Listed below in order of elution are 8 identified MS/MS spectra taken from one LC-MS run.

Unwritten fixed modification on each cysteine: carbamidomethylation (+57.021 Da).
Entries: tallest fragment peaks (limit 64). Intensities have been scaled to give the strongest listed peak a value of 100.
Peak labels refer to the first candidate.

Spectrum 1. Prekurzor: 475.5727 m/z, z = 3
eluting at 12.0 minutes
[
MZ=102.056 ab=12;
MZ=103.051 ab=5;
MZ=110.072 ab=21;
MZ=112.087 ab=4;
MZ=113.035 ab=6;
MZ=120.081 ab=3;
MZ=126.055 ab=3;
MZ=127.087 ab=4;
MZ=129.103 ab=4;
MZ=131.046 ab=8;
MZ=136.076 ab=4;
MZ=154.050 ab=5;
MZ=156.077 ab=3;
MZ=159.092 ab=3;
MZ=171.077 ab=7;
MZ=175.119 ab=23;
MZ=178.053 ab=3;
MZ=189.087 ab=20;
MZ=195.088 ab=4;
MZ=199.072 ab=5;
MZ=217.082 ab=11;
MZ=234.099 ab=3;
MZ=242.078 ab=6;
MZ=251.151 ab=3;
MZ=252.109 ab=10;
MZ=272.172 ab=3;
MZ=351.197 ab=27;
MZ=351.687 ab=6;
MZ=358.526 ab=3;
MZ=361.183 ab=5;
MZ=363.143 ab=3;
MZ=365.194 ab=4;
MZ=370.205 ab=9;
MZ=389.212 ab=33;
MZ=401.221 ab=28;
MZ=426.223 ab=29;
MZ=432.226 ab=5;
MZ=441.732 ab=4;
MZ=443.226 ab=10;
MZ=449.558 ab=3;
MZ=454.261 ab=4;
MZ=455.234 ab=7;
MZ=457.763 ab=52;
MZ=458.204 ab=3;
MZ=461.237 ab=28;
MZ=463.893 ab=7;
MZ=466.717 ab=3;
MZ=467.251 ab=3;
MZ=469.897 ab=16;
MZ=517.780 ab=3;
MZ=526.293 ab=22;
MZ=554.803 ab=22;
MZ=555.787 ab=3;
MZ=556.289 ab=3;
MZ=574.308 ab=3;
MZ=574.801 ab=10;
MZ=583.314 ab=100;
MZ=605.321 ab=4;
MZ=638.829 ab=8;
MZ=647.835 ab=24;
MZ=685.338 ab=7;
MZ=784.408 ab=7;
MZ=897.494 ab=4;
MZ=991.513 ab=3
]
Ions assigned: 583.314 is y11^2, 457.763 is y8^2, 389.212 is y11^3, 401.221 is y7^2, 647.835 is y12^2, 175.119 is y1, 554.803 is y10^2, 526.293 is y9^2, 110.072 is imm(H), 469.897 is precursor-17^3, 102.056 is imm(E), 574.801 is y11-17^2, 252.109 is internal-GGH, 370.205 is y10^3, 131.046 is b1, 638.829 is y12-18^2, 685.338 is y6-17, 784.408 is y7-17, 351.687 is y6^2, 242.078 is b2-18, 103.051 is a1, 361.183 is y3, 432.226 is y12^3, 897.494 is y8-17, 195.088 is internal-GH, 112.087 is imm(R-17), 365.194 is internal-GGHL, 517.780 is y9-17^2, 574.308 is y11-18^2, 251.151 is internal-HL
Candidates, best first:
1. [+43.0058]-SEGGHLVNARGER (prob. 90%)
Formula: C56H93N23O21
Explained intensity: 66%
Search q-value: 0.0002

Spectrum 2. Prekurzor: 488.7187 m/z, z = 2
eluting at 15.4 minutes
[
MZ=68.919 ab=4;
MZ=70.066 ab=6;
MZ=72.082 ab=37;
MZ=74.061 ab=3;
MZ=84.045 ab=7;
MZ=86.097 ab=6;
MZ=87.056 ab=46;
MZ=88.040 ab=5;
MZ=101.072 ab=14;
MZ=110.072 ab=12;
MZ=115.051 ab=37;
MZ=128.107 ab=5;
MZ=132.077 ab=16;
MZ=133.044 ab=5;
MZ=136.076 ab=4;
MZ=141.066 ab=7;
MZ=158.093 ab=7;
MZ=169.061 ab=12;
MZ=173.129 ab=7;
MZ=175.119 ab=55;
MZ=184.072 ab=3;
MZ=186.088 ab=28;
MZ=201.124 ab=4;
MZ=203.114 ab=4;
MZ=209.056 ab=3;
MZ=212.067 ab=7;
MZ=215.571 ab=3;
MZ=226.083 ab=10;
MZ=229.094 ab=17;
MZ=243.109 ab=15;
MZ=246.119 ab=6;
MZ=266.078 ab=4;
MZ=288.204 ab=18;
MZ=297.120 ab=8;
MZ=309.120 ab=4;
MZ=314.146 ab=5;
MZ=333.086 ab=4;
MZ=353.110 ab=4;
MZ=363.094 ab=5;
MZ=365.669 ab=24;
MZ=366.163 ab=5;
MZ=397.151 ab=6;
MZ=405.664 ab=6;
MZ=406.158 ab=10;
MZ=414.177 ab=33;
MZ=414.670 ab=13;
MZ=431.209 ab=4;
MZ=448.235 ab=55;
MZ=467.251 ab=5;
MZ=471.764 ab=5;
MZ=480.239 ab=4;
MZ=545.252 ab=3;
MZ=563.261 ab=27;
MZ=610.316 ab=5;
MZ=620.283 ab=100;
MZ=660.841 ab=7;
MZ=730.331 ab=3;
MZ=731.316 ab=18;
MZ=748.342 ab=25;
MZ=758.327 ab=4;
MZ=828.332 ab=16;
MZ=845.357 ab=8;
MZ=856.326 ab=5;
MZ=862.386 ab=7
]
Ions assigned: 620.283 is y5, 175.119 is y1, 448.235 is y3, 87.056 is a1, 115.051 is b1, 414.177 is b4, 186.088 is internal-QG, 563.261 is y4, 748.342 is y6, 365.669 is y6-18^2, 288.204 is y2, 731.316 is y6-17, 229.094 is b2, 243.109 is internal-NQ, 101.072 is imm(Q), 845.357 is y7-17, 158.093 is y1-17, 84.045 is imm(Q-17), 862.386 is y7, 212.067 is b2-17, 397.151 is b4-17, 86.097 is imm(L/I), 88.040 is imm(D), 366.163 is y6-17^2, 133.044 is imm(C(cam)), 431.209 is y3-17, 333.086 is internal-GDC, 730.331 is y6-18, 545.252 is y4-18
Candidates, best first:
1. [+43.0058]-ANQGDCLR (prob. 90%)
Formula: C36H61N15O15S
Explained intensity: 70%
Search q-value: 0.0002

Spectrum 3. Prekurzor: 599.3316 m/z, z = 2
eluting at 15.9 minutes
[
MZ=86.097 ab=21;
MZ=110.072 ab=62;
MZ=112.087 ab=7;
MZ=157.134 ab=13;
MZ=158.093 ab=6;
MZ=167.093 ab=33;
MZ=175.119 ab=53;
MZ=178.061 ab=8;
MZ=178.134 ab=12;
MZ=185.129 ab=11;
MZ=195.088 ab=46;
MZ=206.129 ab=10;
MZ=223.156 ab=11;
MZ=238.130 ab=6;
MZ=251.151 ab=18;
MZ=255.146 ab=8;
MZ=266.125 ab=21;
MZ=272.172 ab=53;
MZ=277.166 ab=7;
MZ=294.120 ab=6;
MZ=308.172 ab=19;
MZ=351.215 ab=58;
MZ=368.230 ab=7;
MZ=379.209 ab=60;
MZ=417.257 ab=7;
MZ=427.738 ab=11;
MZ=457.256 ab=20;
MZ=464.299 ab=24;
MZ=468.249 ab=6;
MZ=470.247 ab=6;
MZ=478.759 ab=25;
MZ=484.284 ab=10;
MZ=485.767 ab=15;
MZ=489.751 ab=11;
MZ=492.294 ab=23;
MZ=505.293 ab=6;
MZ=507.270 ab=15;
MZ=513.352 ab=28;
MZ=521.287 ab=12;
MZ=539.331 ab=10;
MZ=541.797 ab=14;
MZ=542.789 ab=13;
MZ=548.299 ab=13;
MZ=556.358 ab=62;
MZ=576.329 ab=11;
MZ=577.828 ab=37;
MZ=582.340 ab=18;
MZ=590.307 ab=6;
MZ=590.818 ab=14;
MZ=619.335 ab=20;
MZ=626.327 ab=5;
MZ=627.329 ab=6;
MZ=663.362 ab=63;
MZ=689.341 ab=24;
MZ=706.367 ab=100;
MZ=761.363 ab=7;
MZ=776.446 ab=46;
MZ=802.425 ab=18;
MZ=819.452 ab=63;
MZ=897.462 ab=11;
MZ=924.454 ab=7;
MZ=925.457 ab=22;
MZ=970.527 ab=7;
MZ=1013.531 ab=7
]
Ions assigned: 706.367 is y6, 819.452 is y7, 110.072 is imm(H), 379.209 is b4, 351.215 is a4, 175.119 is y1, 195.088 is internal-GH, 167.093 is internal-GH-28, 478.759 is y8^2, 689.341 is y6-17, 464.299 is a5, 492.294 is b5, 266.125 is internal-AGH, 86.097 is imm(L/I), 619.335 is y5, 308.172 is internal-GHL, 802.425 is y7-17, 251.151 is internal-HL, 507.270 is y9^2, 590.818 is precursor-17^2, 548.299 is y4, 542.789 is y10^2, 157.134 is a2, 223.156 is internal-HL-28, 185.129 is b2, 112.087 is imm(R-17), 417.257 is y3, 1013.531 is y9, 470.247 is y8-17^2, 158.093 is y1-17
Candidates, best first:
1. LAGHLSAMAK[+43.0058]R (prob. 85%)
Formula: C50H88N18O14S
Explained intensity: 59%
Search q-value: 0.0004

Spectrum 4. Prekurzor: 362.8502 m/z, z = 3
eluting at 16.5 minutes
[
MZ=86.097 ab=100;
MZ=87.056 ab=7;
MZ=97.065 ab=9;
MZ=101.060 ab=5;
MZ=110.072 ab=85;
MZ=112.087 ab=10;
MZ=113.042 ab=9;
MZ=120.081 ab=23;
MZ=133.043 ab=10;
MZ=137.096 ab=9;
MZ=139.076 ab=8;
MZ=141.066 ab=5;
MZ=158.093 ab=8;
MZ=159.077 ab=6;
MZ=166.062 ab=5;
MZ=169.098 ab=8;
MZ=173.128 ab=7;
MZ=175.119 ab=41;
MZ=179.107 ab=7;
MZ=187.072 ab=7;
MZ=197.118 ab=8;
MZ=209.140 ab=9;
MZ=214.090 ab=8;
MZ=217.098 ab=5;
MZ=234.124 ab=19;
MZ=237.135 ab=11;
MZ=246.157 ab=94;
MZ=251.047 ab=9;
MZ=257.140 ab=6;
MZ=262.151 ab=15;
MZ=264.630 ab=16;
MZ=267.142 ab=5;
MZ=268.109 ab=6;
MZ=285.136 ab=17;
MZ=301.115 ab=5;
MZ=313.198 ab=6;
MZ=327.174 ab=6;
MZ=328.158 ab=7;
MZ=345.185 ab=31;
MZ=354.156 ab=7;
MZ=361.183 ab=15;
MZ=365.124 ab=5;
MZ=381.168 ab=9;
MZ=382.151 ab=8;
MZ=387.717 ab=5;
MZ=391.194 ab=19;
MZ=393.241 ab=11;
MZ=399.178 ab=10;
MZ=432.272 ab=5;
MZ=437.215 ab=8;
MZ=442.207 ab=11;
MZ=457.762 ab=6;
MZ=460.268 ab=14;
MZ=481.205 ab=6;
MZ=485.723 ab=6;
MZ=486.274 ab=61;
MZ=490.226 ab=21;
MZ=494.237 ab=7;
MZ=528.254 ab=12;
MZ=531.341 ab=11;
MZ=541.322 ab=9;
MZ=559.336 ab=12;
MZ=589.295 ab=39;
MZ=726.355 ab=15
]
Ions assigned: 246.157 is y2, 110.072 is imm(H), 175.119 is y1, 589.295 is y5, 120.081 is imm(F), 490.226 is y4, 726.355 is b6, 361.183 is b3, 399.178 is internal-NFH, 112.087 is imm(R-17), 437.215 is y7^2, 158.093 is y1-17, 87.056 is imm(N), 494.237 is y8^2, 481.205 is internal-HVEN[+0.9840], 485.723 is y8-17^2
Candidates, best first:
1. VNFHVEN[+0.9840]AR (prob. 99%)
Formula: C47H71N15O15
Explained intensity: 40%
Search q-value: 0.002

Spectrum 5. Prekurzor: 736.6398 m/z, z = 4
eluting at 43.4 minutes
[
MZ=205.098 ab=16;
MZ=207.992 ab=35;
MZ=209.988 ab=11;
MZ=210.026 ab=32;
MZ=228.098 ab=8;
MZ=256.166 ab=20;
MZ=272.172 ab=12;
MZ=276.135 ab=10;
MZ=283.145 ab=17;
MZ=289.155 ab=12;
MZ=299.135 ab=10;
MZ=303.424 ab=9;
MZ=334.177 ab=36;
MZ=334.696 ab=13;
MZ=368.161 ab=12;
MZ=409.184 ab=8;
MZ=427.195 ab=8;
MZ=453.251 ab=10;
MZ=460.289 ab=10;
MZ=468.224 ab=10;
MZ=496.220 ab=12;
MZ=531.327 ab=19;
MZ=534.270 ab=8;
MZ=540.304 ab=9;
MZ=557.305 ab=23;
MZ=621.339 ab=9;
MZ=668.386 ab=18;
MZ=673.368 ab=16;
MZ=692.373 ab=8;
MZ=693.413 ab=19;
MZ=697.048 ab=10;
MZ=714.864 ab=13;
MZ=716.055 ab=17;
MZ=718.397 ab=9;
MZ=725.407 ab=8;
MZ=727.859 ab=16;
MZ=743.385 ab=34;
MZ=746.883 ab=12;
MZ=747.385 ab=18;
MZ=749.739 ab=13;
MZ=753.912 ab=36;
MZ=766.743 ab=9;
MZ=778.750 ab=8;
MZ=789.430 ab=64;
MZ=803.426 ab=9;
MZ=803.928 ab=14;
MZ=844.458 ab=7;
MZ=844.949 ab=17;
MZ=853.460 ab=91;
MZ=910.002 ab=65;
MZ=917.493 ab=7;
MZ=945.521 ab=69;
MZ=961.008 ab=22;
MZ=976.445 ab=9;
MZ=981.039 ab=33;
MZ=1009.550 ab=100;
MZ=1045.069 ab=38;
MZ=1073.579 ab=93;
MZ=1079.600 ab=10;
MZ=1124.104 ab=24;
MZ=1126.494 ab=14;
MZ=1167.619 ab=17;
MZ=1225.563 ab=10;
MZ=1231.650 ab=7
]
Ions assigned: 1009.550 is y20^2, 1073.579 is y22^2, 853.460 is y16^2, 945.521 is y18^2, 910.002 is y17^2, 789.430 is y15^2, 1045.069 is y21^2, 753.912 is y14^2, 334.177 is b3, 981.039 is y19^2, 1124.104 is y23^2, 256.166 is internal-AAL, 531.327 is y5, 668.386 is y6, 844.949 is y16-17^2, 1167.619 is y24^2, 716.055 is y22^3, 673.368 is y20^3, 205.098 is internal-FG, 749.739 is y23^3, 334.696 is y6^2, 368.161 is internal-GYF, 276.135 is internal-FGA, 697.048 is y21^3, 1079.600 is y10, 299.135 is internal-PSN, 460.289 is y4, 718.397 is y13^2, 540.304 is y10^2, 778.750 is y24^3, 844.458 is y16-18^2, 1231.650 is y26^2
Candidates, best first:
1. IGYFGASTGAGAALQAAAREPSNIHAVVSR with an M+1 precursor (prob. 99%)
Formula: C128H204N40O40
Explained intensity: 67%
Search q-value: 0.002

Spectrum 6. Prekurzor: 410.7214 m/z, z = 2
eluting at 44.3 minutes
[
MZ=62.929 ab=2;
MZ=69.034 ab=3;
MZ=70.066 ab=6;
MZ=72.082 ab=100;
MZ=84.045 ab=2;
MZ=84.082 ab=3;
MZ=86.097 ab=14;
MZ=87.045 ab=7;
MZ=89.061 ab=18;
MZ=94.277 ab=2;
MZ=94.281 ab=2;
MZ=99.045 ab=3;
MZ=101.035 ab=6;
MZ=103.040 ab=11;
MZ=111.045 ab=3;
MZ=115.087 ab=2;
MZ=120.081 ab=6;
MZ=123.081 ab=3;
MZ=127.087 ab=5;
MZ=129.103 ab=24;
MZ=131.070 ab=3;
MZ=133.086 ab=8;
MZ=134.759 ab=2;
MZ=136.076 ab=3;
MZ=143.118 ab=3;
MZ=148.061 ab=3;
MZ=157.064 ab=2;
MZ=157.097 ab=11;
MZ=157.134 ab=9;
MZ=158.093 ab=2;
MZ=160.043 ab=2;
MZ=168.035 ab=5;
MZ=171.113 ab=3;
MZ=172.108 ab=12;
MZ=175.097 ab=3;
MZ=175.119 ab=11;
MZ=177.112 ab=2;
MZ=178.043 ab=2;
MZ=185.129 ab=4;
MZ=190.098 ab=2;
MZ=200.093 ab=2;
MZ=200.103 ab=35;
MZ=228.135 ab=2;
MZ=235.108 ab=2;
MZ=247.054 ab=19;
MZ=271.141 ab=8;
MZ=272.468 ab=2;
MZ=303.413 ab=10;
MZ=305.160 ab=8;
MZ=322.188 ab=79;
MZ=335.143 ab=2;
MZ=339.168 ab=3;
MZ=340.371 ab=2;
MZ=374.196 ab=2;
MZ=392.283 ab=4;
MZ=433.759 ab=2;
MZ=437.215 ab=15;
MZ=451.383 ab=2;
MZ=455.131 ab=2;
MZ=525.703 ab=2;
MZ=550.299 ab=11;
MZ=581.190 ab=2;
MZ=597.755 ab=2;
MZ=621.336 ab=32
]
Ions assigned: 72.082 is imm(V), 322.188 is y2, 200.103 is b2, 621.336 is y5, 437.215 is y3, 86.097 is imm(L/I), 172.108 is a2, 175.119 is y1, 550.299 is y4, 157.134 is internal-AL-28, 271.141 is b3, 305.160 is y2-17, 101.035 is b1, 120.081 is imm(F), 185.129 is internal-AL, 171.113 is internal-VA, 143.118 is internal-VA-28, 158.093 is y1-17
Candidates, best first:
1. [+43.0058]-GVALDFR (prob. 85%)
Formula: C36H57N11O11
Explained intensity: 64%
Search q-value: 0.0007

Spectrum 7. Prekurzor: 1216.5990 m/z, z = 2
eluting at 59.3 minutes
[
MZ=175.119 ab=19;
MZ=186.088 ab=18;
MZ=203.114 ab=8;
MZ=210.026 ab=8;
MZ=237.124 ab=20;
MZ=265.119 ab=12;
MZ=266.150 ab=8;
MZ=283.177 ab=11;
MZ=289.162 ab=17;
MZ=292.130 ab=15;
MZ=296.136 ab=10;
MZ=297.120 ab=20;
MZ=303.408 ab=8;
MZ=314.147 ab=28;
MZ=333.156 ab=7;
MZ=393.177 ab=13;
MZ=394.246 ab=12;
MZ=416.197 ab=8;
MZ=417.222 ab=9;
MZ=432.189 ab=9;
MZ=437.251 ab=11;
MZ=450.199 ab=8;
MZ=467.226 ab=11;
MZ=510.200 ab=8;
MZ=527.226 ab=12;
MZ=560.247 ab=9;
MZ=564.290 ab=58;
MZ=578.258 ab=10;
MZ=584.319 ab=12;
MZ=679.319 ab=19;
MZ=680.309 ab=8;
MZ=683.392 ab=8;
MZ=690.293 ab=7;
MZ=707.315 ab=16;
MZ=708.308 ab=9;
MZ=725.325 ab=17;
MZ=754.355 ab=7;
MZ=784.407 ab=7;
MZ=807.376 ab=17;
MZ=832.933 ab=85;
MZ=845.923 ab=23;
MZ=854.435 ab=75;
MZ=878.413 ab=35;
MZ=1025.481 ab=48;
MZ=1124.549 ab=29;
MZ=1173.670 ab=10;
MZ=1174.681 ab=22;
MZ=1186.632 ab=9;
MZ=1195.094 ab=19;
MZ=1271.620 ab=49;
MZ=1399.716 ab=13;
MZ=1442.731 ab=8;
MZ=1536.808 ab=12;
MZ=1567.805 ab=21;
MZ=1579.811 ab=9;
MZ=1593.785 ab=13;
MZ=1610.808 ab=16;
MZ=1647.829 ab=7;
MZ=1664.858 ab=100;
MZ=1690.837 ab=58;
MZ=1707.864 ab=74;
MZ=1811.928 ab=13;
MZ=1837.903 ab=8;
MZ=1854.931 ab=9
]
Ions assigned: 854.435 is y15^2, 1707.864 is y15, 1690.837 is y15-17, 564.290 is y5, 1271.620 is y11, 1025.481 is y9, 878.413 is y8, 1124.549 is y10, 314.147 is internal-QGQ, 845.923 is y15-17^2, 237.124 is a2, 175.119 is y1, 679.319 is y6, 186.088 is internal-QG, 725.325 is b6, 807.376 is y7, 289.162 is y3, 707.315 is b6-18, 1610.808 is y14, 292.130 is internal-YQ, 1593.785 is y14-17, 393.177 is b3, 265.119 is b2, 584.319 is internal-PPAK[+43.0058]F, 437.251 is internal-PPAK[+43.0058], 578.258 is b5, 1854.931 is y16, 417.222 is y4, 432.189 is b4-18, 560.247 is b5-18, 1837.903 is y16-17, 266.150 is internal-PPA, 683.392 is internal-PPAK[+43.0058]FV, 1442.731 is y12, 450.199 is b4, 333.156 is internal-GQF
Candidates, best first:
1. TYQGQFPPAK[+43.0058]FVFAQDFQGGR (prob. 85%)
Formula: C113H158N30O31
Explained intensity: 63%
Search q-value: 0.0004

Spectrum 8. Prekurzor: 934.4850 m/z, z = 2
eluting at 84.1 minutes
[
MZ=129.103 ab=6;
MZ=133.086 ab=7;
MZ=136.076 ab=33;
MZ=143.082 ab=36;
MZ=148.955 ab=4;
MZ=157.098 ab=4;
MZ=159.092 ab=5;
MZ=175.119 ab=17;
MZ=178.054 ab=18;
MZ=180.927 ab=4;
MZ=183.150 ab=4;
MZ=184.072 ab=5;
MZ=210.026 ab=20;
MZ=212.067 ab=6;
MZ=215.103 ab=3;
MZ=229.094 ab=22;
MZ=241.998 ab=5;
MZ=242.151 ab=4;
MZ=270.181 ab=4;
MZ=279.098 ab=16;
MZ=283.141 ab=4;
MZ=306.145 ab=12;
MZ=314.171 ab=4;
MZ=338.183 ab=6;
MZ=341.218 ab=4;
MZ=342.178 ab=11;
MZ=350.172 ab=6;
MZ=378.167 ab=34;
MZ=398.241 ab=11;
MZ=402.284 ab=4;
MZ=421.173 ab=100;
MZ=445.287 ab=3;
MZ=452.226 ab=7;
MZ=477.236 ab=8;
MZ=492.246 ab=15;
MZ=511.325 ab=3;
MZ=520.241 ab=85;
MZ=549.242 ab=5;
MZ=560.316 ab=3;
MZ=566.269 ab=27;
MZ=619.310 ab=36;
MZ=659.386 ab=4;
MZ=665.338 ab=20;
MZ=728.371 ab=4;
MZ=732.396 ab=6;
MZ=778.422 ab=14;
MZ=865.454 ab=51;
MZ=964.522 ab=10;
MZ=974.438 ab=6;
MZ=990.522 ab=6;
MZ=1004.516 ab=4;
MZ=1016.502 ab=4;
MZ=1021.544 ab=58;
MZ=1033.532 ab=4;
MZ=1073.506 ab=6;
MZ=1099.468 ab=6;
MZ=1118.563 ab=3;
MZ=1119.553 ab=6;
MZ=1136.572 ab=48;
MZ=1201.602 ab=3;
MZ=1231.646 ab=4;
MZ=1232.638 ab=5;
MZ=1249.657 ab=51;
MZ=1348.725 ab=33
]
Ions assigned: 421.173 is b3, 520.241 is b4, 1021.544 is y9, 1249.657 is y11, 865.454 is y7, 1136.572 is y10, 143.082 is b1, 619.310 is b5, 378.167 is internal-YDV, 136.076 is imm(Y), 1348.725 is y12, 566.269 is y4, 229.094 is internal-NN, 665.338 is y5, 175.119 is y1, 279.098 is internal-YD, 492.246 is a4, 778.422 is y6, 306.145 is b2, 964.522 is y8, 477.236 is internal-YDVV, 452.226 is y3, 338.183 is y2, 732.396 is b6, 1119.553 is y10-17, 129.103 is internal-GV-28, 1232.638 is y11-17, 549.242 is y4-17, 314.171 is internal-DVV, 1231.646 is y11-18, 157.098 is internal-GV, 1004.516 is y9-17, 215.103 is internal-DV, 1118.563 is y10-18
Candidates, best first:
1. [+43.0058]-VYDVVIDGVSLVNNYR (prob. 90%)
Formula: C83H130N22O27
Explained intensity: 82%
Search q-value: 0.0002

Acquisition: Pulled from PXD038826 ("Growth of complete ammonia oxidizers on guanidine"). The sample analysed here came from Candidatus Nitrospira inopinata. Cells lysed in urea/thiourea, reduced with DTT, alkylated with iodoacetamide, trypsin digested, desalted on C18 ZipTips; nanoLC-MS on Q Exactive HF, Orbitrap MS 350-1550 m/z at 120,000 resolution. Digestion protease: trypsin. Recorded with HCD fragmentation (instrument: Q Exactive HF).